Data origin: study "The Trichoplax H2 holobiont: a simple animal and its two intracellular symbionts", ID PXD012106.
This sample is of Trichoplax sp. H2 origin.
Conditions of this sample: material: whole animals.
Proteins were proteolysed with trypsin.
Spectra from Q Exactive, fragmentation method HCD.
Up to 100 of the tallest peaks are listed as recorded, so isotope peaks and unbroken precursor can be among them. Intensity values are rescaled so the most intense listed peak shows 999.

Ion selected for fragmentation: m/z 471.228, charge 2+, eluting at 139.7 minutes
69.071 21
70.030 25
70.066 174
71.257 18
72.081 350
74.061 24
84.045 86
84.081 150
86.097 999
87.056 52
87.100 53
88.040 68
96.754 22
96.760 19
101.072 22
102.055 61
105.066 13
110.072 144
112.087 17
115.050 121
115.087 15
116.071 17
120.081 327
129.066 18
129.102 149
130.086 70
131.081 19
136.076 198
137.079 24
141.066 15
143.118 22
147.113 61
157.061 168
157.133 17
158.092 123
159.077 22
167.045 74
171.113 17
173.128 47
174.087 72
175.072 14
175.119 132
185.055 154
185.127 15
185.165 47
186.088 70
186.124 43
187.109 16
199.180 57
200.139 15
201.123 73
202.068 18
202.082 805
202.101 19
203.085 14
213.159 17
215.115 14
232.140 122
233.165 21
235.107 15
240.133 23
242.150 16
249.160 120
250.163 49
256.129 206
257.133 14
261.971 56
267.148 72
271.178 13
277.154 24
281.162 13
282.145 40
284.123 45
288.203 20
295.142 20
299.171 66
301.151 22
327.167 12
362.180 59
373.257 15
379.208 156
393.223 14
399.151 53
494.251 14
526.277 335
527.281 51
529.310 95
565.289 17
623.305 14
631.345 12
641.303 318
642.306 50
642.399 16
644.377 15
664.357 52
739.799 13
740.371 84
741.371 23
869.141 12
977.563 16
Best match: SNVDFFGR (0.99)
Modifications: none; Calculated mass: 940.4403 Da; Cleavages seen: 6 of 7; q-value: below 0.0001; Residues whose order the peaks leave open: S1-N2
Assignments:
ion	m/z
imm(V)	72.081
imm(N)	87.056
imm(D)	88.040
imm(R-NH3)	112.087
imm(F)	120.081
y1-NH3+	158.092
a2+	174.087
y1+	175.119
b2-NH3+	185.055
b2+	202.082
b2+ isotope	203.085
y2-NH3+	215.115
y2+	232.140
int(FF-CO)	267.148
b3-NH3+	284.123
int(FF)	295.142
b3+	301.151
y3-NH3+	362.180
y3+	379.208
b4-NH3+	399.151
y4+	526.277
y4+ isotope	527.281
y5+	641.303
y5+ isotope	642.306
y6+	740.371
y6+ isotope	741.371